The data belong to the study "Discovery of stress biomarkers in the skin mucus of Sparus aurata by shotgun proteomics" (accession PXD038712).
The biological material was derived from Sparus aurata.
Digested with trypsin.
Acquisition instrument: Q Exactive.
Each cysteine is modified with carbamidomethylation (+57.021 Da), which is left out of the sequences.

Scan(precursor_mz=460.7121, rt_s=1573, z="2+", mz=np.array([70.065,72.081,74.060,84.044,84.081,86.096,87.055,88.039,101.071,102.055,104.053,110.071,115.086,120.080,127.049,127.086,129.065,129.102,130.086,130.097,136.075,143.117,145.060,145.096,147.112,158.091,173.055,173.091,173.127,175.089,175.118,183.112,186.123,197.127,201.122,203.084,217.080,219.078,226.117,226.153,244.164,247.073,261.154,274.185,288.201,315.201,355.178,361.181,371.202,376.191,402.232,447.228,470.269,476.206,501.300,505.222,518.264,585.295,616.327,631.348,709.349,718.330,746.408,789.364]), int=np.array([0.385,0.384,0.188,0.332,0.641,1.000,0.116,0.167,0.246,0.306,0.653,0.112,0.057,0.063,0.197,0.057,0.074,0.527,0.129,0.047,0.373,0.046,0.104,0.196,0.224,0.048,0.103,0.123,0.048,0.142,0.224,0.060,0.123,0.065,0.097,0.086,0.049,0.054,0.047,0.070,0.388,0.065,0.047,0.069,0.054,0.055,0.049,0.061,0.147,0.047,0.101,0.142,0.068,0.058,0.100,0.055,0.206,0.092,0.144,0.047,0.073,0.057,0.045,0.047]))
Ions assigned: 104.05 is imm(M), 84.08 is imm(K-17), 129.10 is y1-18, 244.16 is y2, 70.07 is imm(P), 72.08 is imm(V), 147.11 is y1, 88.04 is imm(D), 616.33 is y6, 130.09 is y1-17, 145.06 is a2, 173.06 is b2, 402.23 is y4, 501.30 is y5, 226.15 is y2-18, 315.20 is y3
Best candidate: GDMDVSAPK via the M+1 peak
ID confidence: 90%
Modifications: none
Monoisotopic mass: 918.4117 Da
Explained intensity: 41%
Likely co-fragmented peptide: MAEIDADR, 2+, precursor 460.71. Ions: 175.12 is y1, 203.08 is b2, 361.18 is y3, 476.21 is y4, 718.33 is y6, 789.36 is y7